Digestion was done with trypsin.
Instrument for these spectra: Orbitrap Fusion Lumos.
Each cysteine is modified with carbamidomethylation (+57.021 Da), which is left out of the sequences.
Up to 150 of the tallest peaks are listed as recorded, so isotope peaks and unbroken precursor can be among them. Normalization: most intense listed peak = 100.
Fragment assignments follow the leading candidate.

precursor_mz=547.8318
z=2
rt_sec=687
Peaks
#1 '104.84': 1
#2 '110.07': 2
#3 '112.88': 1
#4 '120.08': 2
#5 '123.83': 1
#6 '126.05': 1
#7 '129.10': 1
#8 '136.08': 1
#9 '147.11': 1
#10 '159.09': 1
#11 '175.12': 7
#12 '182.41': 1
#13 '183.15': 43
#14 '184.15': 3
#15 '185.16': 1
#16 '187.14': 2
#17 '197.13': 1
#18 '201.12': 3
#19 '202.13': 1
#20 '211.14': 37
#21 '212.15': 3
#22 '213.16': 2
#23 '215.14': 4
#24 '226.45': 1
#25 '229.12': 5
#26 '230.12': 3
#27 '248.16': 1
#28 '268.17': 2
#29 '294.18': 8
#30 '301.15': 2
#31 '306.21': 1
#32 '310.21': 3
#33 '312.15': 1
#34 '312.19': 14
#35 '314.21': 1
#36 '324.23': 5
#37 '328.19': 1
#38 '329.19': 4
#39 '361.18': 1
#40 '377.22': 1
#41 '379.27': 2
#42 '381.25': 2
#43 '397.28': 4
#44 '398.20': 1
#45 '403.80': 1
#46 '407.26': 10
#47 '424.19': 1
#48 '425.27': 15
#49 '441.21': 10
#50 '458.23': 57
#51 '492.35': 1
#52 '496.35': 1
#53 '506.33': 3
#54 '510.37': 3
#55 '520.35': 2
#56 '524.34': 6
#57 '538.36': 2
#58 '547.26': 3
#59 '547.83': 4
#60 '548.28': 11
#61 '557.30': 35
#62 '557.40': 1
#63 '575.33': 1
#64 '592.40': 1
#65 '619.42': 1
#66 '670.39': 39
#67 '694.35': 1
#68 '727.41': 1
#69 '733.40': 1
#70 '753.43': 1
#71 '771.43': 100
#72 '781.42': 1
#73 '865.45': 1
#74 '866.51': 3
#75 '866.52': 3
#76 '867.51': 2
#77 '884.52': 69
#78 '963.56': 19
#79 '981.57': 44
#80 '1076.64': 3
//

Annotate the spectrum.
175.12 [y1]; 361.18 [y3]; 458.23 [y4]; 557.30 [y5]; 670.39 [y6]; 771.43 [y7]; 884.52 [y8]; 981.57 [y9]; 211.14 [b2]; 324.23 [b3]; 425.27 [b4]; 538.36 [b5]; 441.21 [y4-NH3]; 753.43 [y7-H2O]; 377.22 [y7-H2O^2]; 866.51 [y8-H2O]; 963.56 [y9-H2O]; 306.21 [b3-H2O]; 407.26 [b4-H2O]; 520.35 [b5-H2O]; 619.42 [b6-H2O]; 183.15 [a2]; 397.28 [a4]; 510.37 [a5]; 547.83 [p^2]; 185.16 [int LV-CO]; 187.14 [int LT-CO]; 197.13 [int VP]; 213.16 [int LV]; 215.14 [int LT]; 294.18 [int PLT-H2O]; 310.21 [int LVP]; 312.19 [int PLT]; 314.21 [int TLV]; 524.34 [int PLTLV]; 184.15 [a2 isotope]; 212.15 [b2 isotope]; 867.51 [y8-H2O isotope]

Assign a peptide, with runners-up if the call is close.
LPLTLVPGER
Chance of being right: 0.99

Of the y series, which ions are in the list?
y1, y3, y4, y5, y6, y7, y8 and y9.

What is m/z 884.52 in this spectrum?
The peak at m/z 884.52 is y8: the last 8 residues (LTLVPGER), charge 1+.

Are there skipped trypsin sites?
No site was missed.

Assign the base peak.
m/z: 771.43 | Ion: y7 | Description: the last 7 residues (TLVPGER), charge 1+